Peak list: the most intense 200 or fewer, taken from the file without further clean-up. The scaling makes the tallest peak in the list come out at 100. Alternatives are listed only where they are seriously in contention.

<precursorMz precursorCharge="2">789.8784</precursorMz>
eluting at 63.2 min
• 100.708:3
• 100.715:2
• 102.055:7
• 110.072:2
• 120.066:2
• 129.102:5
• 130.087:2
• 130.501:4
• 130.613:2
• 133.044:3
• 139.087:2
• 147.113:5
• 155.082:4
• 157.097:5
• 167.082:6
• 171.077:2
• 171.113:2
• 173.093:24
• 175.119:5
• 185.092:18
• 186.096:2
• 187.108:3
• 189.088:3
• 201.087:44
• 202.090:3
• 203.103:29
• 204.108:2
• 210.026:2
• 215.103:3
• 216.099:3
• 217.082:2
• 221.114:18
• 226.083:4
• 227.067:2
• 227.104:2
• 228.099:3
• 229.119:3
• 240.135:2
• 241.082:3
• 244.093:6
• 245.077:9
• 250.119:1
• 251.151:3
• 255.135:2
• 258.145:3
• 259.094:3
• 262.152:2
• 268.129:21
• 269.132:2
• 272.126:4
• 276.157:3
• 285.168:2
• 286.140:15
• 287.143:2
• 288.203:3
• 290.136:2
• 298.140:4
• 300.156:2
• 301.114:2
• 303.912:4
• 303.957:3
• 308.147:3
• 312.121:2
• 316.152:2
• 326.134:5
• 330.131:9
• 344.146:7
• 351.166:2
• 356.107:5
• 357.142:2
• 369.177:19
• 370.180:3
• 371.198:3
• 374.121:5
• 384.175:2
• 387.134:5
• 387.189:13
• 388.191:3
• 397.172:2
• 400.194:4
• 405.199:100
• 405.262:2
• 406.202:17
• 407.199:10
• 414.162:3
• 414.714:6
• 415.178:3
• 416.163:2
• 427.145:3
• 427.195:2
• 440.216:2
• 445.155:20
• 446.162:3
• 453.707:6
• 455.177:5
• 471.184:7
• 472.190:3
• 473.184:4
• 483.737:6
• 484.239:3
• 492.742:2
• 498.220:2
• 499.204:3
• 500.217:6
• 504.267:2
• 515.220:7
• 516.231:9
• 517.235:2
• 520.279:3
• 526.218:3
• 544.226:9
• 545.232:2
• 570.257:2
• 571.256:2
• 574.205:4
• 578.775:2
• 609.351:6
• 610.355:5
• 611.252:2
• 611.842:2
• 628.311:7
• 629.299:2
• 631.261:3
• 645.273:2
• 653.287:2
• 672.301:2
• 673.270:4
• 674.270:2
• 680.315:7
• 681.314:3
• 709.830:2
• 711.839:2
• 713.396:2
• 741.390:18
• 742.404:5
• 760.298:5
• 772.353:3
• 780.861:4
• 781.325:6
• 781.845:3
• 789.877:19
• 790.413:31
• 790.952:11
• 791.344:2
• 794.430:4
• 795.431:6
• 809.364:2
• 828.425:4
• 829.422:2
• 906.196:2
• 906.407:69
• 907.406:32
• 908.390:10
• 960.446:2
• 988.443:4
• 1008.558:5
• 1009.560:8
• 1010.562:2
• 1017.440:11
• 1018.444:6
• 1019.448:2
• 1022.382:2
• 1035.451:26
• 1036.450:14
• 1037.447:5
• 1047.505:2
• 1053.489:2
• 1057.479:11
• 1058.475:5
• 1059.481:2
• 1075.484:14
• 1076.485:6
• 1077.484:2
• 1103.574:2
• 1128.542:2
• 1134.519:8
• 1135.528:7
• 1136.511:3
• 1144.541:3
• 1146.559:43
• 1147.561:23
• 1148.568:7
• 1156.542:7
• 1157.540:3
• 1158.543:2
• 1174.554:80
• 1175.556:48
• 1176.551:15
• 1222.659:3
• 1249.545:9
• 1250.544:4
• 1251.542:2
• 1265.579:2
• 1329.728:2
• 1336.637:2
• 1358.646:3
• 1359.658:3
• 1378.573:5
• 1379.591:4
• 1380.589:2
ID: RQDDLISC(cam)SVPSTT 99%
PTMs: carbamidomethylation on C8 | Calculated mass: 1577.7355 Da | Matched intensity: 43% | Bond coverage: 12 of 13 | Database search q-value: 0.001 | Measured neutral mass: 1577.742 Da | Termini: one end was not made by the enzyme | Residues whose order the peaks leave open: R1-Q2
Peak assignments:
102.055,y(1)-H2O
120.066,y(1)
133.044,imm C(cam)
203.103,y(2)-H2O
204.108,y(2)-H2O isotope
221.114,y(2)
268.129,PST-H2O internal
269.132,PST-H2O internal isotope
285.168,b(2)
286.140,PST internal
287.143,PST internal isotope
290.136,y(3)-H2O
308.147,y(3)
344.146,DDL internal
387.189,y(4)-H2O
388.191,y(4)-H2O isotope
400.194,b(3)
405.199,y(4)
406.202,y(4) isotope
414.714,b(7)^2
504.267,y(5)
515.220,b(4)
578.775,b(10)-H2O^2
628.311,b(5)
713.396,a(6)
741.390,b(6)
780.861,prec-H2O^2
789.877,prec^2
828.425,b(7)
829.422,b(7) isotope
988.443,b(8)
1057.479,b(9)-H2O
1058.475,b(9)-H2O isotope
1059.481,b(9)-H2O 2nd isotope
1075.484,b(9)
1076.485,b(9) isotope
1077.484,b(9) 2nd isotope
1146.559,a(10)
1147.561,a(10) isotope
1148.568,a(10) 2nd isotope
1156.542,b(10)-H2O
1157.540,b(10)-H2O isotope
1158.543,b(10)-H2O 2nd isotope
1174.554,b(10)
1175.556,b(10) isotope
1176.551,b(10) 2nd isotope
1358.646,b(12)
1359.658,b(12) isotope

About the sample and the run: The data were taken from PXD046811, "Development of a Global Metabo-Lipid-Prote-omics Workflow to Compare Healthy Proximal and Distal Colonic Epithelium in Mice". Sampled organism(s): Mus musculus. Experimental condition: genotype: wild type; health: healthy. The proteins had been digested by trypsin. Note that the data were acquired on Q Exactive HF-X with HCD fragmentation.